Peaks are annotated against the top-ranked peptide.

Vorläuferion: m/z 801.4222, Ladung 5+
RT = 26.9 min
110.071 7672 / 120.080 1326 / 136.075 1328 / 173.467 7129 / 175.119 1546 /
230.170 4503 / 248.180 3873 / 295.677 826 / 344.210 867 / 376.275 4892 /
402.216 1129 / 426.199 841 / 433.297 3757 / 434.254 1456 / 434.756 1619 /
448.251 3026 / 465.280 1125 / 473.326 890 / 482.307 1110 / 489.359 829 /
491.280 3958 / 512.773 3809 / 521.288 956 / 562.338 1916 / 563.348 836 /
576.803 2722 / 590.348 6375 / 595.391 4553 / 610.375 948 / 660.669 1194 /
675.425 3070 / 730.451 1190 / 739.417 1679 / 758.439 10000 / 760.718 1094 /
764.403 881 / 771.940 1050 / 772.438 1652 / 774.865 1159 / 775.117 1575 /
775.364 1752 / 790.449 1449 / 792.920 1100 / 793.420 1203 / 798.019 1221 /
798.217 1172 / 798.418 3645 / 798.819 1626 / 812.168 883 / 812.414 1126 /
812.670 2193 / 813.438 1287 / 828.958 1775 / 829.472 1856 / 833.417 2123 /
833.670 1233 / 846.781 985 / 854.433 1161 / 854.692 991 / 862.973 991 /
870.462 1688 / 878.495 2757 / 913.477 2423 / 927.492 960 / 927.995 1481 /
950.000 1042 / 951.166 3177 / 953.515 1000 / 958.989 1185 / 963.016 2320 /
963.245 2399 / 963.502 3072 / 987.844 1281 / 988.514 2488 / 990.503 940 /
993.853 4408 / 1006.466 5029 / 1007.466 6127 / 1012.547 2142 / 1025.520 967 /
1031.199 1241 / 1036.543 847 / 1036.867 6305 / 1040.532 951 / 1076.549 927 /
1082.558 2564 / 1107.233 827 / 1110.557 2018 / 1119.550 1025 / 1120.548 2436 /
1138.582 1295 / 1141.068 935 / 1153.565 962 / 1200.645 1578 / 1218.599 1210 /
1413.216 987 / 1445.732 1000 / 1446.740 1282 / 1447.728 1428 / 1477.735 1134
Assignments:
y1	376.28
y2	433.30
y3	562.34
y4	675.43
y5	790.45
y6	953.52
y7	1082.56
y10^2	813.44
y11^2	862.97
y12^2	927.49
y13^2	963.02
y14^2	1012.55
y18^3	846.78
y19^3	870.46
y20^3	913.48
y21^3	951.17
y22^3	993.85
y23^3	1036.87
y26^3	1138.58
b1	344.21
b2	491.28
b3	590.35
b5	758.44
b6^2	448.25
b7^2	512.77
b8^2	576.80
b15^2	990.50
b15^3	660.67
y5-H2O	772.44
p-NH3^5	798.02
imm(H)	110.07
imm(F)	120.08
imm(Y)	136.08
intact tag	230.17
p-NH3^5 13C	798.22
p-NH3^5 13C2	798.42
y12^2 13C	928.00
Potential peptides: {"[+229.1629]-NFVPAHEQIEAGRWDVAEVAK[+229.1629]DEYDLEGK[+229.1629]": "99%"}
Theoretical neutral mass: 4002.0732 Da
Mass error: +0.4 ppm
Matched intensity: 50%
Cleavages seen: 22 of 28
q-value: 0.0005
Organism: Chaetomium thermophilum
Measured neutral mass: 4002.075 Da
Probably co-isolated: [+229.1629]-GDFNVEDIPPLR/2 at m/z 800.93, with y1 175.12, b2 402.22, y4 482.31, y5 595.39, b7 1006.47, b8 1119.55

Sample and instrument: Sample: Thermochaetoides thermophila. Enzymatic digestion was performed using trypsin. Instrument used: Q Exactive Plus. Fragmentation used: HCD.